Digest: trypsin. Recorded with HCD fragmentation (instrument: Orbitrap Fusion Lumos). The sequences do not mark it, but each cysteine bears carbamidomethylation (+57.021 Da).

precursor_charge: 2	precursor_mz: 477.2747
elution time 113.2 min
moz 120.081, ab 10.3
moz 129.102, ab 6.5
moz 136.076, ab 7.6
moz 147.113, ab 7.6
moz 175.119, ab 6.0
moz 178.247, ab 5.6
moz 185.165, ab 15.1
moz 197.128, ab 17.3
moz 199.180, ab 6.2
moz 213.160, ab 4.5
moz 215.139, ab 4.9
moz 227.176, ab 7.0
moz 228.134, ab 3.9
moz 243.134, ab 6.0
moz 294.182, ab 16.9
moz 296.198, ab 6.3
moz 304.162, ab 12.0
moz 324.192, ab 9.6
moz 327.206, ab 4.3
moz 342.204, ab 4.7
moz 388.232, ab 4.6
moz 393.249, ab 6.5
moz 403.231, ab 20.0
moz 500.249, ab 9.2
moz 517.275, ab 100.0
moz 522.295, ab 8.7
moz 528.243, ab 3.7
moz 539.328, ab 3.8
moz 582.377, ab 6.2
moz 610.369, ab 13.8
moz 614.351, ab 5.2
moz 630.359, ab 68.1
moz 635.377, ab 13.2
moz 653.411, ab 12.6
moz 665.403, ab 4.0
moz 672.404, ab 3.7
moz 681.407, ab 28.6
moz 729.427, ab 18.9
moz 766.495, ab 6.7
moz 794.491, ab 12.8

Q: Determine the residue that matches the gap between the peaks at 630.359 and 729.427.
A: Gap 99.068: valine (V), residue mass 99.068.

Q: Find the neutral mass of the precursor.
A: 952.535 Da, i.e. (m/z − 1.00728) × 2.

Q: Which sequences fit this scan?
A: (-17.03)-QIVINVRE 0.99

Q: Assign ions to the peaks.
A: {"internal-IV-CO": 185.165, "a2": 197.128, "internal-IV": 213.160, "internal-IN": 228.134, "a3": 296.198, "y2": 304.162, "b3": 324.192, "internal-VIN": 327.206, "y3": 403.231, "y4-NH3": 500.249, "y4": 517.275, "y5": 630.359, "y6": 729.427}
Apparently also in the isolation window: VVRPSAALLEVFK (3+, m/z 476.96): y1 147.113, y2 294.182, y3 393.249, y4 522.295, b5 539.328, b6 610.369, y5 635.377, b7 681.407, b8 794.491